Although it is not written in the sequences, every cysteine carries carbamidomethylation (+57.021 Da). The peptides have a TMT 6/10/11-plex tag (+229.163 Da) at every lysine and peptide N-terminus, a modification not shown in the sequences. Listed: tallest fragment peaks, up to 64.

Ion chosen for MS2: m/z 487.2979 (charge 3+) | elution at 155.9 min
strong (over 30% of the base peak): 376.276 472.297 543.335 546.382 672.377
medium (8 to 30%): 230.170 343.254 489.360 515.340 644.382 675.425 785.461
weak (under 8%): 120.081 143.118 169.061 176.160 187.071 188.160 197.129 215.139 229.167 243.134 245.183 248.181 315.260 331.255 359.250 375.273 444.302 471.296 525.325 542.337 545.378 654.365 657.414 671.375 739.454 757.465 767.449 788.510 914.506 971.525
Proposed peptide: LQ[+0.9840]AEIEGLK - confident, 99%
Formula: C60[13C]8H116N12[15N]2O20
Precursor error: +1.3 ppm
Bond coverage: 8 of 8
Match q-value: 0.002
Species: Homo sapiens
Neutral mass: 1458.872 Da
Order not shown by the fragments: none
Marked peaks: 376.28 = y1; 489.36 = y2; 245.18 = y2(2+); 546.38 = y3; 675.43 = y4; 788.51 = y5; 343.25 = b1; 472.30 = b2; 543.34 = b3; 672.38 = b4; 785.46 = b5; 914.51 = b6; 971.53 = b7; 359.25 = y1-NH3; 657.41 = y4-H2O; 525.33 = b3-H2O; 654.37 = b4-H2O; 767.45 = b5-H2O; 315.26 = a1; 444.30 = a2; 515.34 = a3; 644.38 = a4; 757.47 = a5; 169.06 = EG-H2O internal; 187.07 = EG internal; 215.14 = EI-CO internal; 243.13 = EI internal; 230.17 = tag ion

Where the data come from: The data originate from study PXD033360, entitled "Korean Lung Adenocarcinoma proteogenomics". The analysed material came from Homo sapiens. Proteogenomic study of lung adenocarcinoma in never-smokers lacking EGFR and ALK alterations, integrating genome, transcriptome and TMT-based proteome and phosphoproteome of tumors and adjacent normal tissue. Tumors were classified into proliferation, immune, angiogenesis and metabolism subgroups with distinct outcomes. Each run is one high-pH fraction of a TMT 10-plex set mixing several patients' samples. The sample: material: lung tissue; clinical group: never-smoker lung adenocarcinoma without EGFR or ALK alteration; extract: tryptic peptides, high-pH reversed-phase fraction, global proteome; fraction: 10. The digest was prepared with trypsin. The fragmentation method was HCD, and the measurements were made on Q Exactive.